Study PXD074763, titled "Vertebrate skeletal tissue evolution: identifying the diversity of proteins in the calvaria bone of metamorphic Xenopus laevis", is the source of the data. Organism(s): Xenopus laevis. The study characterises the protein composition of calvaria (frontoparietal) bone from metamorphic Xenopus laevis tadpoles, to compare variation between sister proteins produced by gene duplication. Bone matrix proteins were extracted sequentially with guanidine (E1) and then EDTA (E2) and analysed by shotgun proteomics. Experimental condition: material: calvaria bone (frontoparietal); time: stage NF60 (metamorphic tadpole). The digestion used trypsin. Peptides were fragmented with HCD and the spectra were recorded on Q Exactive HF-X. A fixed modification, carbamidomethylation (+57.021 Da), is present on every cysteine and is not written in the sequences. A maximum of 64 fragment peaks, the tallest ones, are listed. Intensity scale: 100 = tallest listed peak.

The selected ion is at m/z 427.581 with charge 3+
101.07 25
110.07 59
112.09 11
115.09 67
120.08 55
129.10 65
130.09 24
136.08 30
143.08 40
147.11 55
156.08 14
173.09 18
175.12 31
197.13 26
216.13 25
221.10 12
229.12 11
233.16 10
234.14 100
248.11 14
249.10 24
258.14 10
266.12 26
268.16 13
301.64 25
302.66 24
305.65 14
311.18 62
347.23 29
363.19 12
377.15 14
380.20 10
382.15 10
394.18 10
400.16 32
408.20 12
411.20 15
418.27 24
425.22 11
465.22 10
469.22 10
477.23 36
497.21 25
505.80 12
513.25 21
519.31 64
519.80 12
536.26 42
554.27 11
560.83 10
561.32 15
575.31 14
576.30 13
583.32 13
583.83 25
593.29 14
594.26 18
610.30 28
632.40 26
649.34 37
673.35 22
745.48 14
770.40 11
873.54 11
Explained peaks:
mz,ion
101.07,immonium Q
110.07,immonium H
115.09,a2
129.10,y1-H2O
130.09,y1-NH3
143.08,b2
147.11,y1
173.09,internal TA
216.13,y2-H2O
234.14,y2
266.12,internal QH
347.23,y3
380.20,a4
408.20,b4
418.27,y4
465.22,internal AQHQ
505.80,y9++
519.31,y5
536.26,b5
560.83,y10-H2O++
561.32,y10-NH3++
632.40,y6
649.34,b6
745.48,y7
873.54,y8
Best match: AAQHQILTAISK 99%
Calculated monoisotopic mass: 1279.7248 Da; Bond coverage: 10 of 11; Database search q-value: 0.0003; Residues the ladder does not order: none
Apparently also in the isolation window: FDHIPPVNSEK (3+, m/z 428.22): y3 363.19, b3 400.16, y4 477.23, b4 513.25, y5 576.30, b5 610.30, y6 673.35, y7 770.40